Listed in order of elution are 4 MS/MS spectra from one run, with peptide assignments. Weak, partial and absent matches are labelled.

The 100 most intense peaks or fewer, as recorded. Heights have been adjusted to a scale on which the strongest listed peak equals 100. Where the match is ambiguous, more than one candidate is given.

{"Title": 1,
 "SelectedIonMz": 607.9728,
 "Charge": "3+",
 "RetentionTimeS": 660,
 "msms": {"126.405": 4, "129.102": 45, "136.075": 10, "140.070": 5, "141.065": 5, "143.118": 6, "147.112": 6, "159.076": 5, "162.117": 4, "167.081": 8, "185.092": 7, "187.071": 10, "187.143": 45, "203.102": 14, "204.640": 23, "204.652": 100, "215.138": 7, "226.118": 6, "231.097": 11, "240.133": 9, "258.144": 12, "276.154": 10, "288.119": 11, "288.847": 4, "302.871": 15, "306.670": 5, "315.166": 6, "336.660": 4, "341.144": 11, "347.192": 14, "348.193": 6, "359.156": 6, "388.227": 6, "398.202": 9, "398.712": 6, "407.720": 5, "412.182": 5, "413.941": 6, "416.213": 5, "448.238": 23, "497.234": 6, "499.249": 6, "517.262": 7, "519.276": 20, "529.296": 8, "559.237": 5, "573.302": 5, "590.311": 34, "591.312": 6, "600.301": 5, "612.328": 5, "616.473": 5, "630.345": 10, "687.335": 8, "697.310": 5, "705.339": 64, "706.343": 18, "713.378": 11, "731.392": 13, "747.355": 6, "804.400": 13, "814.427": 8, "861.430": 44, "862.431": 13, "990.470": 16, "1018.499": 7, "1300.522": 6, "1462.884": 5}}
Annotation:
y1 +K 147.112
y2 +E 276.154
y3 +A 347.192
y4 +T 448.238
y5 +A 519.276
y6 +A 590.311
y7 +D 705.339
y8 +V 804.400
y9 +G 861.430
y10 +E 990.470
b2 +TL 215.138
b5 +KGE 529.296
b6 +T 630.345
b7 +T 731.392
b10 +TEG 1018.499
y1-H2O 129.102
y2-H2O 258.144
y7-H2O 687.335
b6-H2O 612.328
b6-H2O^2+ 306.670
b7-H2O 713.378
b8-H2O 814.427
b8-H2O^2+ 407.720
a2 187.143
internal GE-CO 159.076
internal TT-H2O 185.092
internal GE 187.071
internal TT 203.102
internal ET 231.097
internal GET 288.119
internal KGE 315.166
internal DAAT 359.156
internal KGET 416.213
y3 isotope 348.193
y6 isotope 591.312
y7 isotope 706.343
y9 isotope 862.431
ID: TLKGETTTEGVDAATAEK
Conf.: 0.75
Next best: something unlisted - 0.25

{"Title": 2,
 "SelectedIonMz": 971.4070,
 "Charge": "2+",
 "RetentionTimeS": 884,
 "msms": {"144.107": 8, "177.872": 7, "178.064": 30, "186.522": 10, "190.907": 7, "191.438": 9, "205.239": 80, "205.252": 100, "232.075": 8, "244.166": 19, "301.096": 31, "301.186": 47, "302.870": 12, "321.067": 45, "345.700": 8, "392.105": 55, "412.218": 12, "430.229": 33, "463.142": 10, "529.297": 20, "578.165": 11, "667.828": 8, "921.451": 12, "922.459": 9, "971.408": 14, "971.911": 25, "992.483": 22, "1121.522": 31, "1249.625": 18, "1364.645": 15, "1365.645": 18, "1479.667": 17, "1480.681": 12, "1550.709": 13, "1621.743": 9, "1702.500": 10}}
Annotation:
y2 +PK 244.166
y3 +G 301.186
y4 +E 430.229
y5 +V 529.297
y8 +C(pam)FA 921.451
y9 +A 992.483
y10 +E 1121.522
y11 +K 1249.625
y12 +D 1364.645
y13 +D 1479.667
y14 +A 1550.709
y15 +A 1621.743
b2 +C(cam)C(cam) 321.067
b3 +A 392.105
b4 +A 463.142
b5 +D 578.165
y4-H2O 412.218
precursor^2+ 971.408
internal C(cam)A 232.075
y8 isotope 922.459
precursor^2+ isotope 971.911
y12 isotope 1365.645
y13 isotope 1480.681
ID: C(cam)C(cam)AADDKEAC(pam)FAVEGPK
Conf.: 0.70
Next best: something unlisted - 0.30

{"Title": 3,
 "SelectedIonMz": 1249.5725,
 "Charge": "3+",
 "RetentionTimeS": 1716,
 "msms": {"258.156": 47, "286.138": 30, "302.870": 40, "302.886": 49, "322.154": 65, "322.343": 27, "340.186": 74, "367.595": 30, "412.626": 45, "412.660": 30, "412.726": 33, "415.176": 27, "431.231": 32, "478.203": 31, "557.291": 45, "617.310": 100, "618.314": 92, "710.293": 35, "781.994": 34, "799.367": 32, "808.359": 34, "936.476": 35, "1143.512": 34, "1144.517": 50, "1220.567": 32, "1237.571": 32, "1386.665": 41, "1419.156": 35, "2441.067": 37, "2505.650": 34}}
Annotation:
y29^2+ 1419.156
b10 1143.512
b10 isotope 1144.517
ID: YC(cam)INSASLSFTPADSSEAEGSGIKESGSPAAADRAEL as its M+1 isotope
Conf.: 0.40
Next best: something unlisted - 0.60

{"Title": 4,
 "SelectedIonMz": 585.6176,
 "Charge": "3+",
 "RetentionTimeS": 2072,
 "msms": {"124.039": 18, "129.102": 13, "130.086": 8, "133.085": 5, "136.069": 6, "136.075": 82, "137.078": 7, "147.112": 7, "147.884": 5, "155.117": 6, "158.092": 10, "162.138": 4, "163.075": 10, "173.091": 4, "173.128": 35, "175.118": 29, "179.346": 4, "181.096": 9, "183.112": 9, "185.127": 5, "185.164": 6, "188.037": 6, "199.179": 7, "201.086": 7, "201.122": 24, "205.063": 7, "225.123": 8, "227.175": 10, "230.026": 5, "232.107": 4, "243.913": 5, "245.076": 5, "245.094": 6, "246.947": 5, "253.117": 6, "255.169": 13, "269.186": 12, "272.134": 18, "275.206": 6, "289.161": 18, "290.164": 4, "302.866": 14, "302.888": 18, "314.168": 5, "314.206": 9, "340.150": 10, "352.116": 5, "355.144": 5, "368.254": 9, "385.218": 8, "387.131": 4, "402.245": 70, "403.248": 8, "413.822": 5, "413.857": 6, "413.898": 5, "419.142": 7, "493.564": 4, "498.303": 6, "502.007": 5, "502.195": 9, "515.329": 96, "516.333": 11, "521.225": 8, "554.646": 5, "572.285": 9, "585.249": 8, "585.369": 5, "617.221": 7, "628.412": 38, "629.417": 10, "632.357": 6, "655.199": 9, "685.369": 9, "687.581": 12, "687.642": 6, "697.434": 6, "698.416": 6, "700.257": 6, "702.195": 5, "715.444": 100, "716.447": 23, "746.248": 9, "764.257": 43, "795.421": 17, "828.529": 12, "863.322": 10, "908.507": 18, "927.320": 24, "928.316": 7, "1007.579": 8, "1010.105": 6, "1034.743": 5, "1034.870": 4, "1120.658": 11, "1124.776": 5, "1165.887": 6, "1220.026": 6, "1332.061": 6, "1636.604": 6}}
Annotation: no assignments
ID: unknown

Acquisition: Sample from Mus musculus. Conditions of this sample: genotype: wild type; treatment: IgG control pull-down. Proteins were cut into peptides with trypsin. The spectra come from Q Exactive, and fragmentation was by HCD.